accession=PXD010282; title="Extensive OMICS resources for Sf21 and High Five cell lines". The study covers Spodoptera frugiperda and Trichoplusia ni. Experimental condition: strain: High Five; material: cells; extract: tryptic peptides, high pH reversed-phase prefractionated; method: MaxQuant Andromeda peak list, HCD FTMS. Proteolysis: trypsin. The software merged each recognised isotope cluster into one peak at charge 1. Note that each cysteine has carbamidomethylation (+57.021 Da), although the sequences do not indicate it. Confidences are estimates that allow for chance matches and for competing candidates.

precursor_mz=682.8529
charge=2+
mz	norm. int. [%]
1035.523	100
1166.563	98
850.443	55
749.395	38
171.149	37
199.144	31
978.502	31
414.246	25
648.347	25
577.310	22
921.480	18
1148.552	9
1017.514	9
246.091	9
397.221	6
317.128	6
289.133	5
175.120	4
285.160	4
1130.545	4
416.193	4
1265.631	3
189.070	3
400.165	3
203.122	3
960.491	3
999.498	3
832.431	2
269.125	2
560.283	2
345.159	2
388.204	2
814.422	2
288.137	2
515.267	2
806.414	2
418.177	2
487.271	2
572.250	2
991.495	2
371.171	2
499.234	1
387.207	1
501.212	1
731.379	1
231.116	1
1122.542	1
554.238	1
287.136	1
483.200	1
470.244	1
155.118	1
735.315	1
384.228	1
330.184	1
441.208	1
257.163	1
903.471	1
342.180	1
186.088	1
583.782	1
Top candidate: VVMGGATTAYPAAR
Match probability: 99%
Also possible: none
PTMs: none | Molecular formula: C59H97N17O18S | Monoisotopic mass: 1363.6918 Da | Precursor error: -0.4 ppm | Protein match: Fragile X mental retardation syndrome-related protein 1 (LOC113496729, A0A7E5VU29) | Precursor neutral mass: 1363.691 Da | Order taken from the database: P11-A13
Assigned peaks: y11 (1035.52); y12 (1166.56); y8 (850.44); y7 (749.40); a2 (171.15); b2 (199.14); y10 (978.50); y4 (414.25); y6 (648.35); y5 (577.31); y9 (921.48); y12-H2O (1148.55); y11-H2O (1017.51); internal-MGG (246.09); y4-NH3 (397.22); internal-MGGA (317.13); y1 (175.12); y13 (1265.63); internal-MG (189.07); internal-VM-CO (203.12); y10-H2O (960.49); y8-H2O (832.43); y5-NH3 (560.28); internal-VMGG (345.16); internal-VMG (288.14); b6 (515.27); a6 (487.27); b4 (387.21); y7-H2O (731.38); internal-VM (231.12); internal-GGAT (287.14); b3 (330.18); y9-H2O (903.47); internal-GGA (186.09); y12++ (583.78)